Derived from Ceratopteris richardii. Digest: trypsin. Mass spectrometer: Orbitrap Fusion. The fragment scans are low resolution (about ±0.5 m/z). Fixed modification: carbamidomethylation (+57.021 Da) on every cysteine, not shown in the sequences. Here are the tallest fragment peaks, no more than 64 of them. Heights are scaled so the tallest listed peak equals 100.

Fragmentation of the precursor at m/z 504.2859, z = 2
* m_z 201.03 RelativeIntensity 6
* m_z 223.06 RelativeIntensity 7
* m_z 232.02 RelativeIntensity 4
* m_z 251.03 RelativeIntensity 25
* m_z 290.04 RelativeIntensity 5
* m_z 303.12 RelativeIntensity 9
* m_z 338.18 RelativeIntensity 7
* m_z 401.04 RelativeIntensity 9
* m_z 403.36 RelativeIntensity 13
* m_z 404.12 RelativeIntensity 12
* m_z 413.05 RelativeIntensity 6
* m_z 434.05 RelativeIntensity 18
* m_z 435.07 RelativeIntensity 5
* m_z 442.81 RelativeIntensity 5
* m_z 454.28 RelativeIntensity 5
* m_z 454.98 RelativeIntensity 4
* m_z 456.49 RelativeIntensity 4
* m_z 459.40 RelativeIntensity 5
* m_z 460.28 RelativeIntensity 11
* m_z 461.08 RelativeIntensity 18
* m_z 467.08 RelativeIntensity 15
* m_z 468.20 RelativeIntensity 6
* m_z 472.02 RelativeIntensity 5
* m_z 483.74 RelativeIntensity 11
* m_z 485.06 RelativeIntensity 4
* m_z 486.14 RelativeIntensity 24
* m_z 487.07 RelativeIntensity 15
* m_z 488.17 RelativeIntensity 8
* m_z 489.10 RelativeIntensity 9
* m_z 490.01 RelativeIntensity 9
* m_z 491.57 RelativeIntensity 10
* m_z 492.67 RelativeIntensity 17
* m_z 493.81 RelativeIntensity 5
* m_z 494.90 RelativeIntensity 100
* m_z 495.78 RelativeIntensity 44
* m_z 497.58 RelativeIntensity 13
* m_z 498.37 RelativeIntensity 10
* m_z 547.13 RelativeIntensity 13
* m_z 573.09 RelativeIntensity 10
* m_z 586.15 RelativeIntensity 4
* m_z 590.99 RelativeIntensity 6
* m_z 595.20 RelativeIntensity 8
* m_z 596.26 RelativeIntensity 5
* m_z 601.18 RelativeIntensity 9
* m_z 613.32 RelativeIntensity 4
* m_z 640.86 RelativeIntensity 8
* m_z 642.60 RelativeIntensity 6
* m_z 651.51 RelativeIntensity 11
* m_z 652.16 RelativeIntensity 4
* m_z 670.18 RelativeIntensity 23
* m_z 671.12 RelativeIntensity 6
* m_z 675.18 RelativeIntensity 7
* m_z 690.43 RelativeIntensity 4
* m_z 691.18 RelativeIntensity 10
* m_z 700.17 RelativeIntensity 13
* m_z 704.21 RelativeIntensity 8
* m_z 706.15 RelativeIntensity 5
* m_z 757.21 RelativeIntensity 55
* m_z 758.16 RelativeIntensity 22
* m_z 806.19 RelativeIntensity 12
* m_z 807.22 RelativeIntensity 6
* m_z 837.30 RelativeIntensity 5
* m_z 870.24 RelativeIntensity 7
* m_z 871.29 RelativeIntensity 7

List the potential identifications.
HLSPGDIIR
Estimated probability: 95%

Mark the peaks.
223.06 → a2
251.03 → b2
401.04 → y3
435.07 → b4
494.90 → p-H2O(2+)
573.09 → y5
652.16 → y6-H2O
670.18 → y6
671.12 → y6 M+1
757.21 → y7
758.16 → y7 M+1
870.24 → y8

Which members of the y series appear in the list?
y3, y5, y6, y7 and y8.

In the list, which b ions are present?
b2 and b4.

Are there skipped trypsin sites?
No missed cleavages.